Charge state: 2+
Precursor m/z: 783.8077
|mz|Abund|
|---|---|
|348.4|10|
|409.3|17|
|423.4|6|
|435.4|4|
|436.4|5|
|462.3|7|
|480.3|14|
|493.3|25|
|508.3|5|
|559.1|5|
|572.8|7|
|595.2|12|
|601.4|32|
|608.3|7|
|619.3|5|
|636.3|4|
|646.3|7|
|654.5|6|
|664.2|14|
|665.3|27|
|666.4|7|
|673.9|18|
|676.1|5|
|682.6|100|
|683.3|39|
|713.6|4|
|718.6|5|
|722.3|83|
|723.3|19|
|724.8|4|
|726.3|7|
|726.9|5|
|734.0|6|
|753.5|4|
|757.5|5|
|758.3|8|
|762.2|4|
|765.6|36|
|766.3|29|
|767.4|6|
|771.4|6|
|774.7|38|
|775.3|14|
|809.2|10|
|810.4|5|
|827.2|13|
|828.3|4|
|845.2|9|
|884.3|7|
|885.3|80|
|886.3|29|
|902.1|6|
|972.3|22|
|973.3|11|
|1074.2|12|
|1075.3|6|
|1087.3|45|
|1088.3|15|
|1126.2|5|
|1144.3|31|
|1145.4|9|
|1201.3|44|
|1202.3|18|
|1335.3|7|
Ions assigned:
493.3: y5
608.3: y6 +D
665.3: y7 +G
722.3: y8 +G
885.3: y9 +Y
972.3: y10 +S
1087.3: y11 +N[Deamidated]
1144.3: y12 +G
572.8: y12(2+)
1201.3: y13 +G
601.4: y13(2+)
682.6: y14(2+) +Y
726.3: y15(2+) +S
480.3: b5
595.2: b6 +N[Deamidated]
845.2: b8 +SY
902.1: b9 +G
1074.2: b11 +GD
1335.3: b14 +GGF
1126.2: y12-18
673.9: y14-18(2+)
462.3: b5-18
664.2: b7-18
827.2: b8-18
884.3: b9-18
774.7: p-18(2+)
666.4: y7+i
723.3: y8+i
886.3: y9+i
973.3: y10+i
1075.3: b11+i
1088.3: y11+i
1145.4: y12+i
1202.3: y13+i
Possible identities: {"DSYGGN[Deamidated]SYGGDGGFGR": 0.98}
Modifications: deamidation on N6 | Molecular formula: C65H87N19O27 | Mass error: -0.7 ppm | Matched intensity: 74% | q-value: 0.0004 | Source protein: RRM domain-containing protein (BEMITA_LOCUS11340, A0A9P0F8W3) | Location: 209-224 | Precursor neutral mass: 1565.601 Da | Order not shown by the fragments: G12-F14, G15-R16

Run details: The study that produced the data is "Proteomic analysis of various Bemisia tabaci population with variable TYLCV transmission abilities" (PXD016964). This sample is of Bemisia tabaci origin. Sample conditions: material: whole adult insects; medium: cotton seedlings. The proteins underwent trypsin digestion. Analysis was carried out on LTQ Orbitrap Velos. Expect fragment mass errors of up to 0.5 m/z.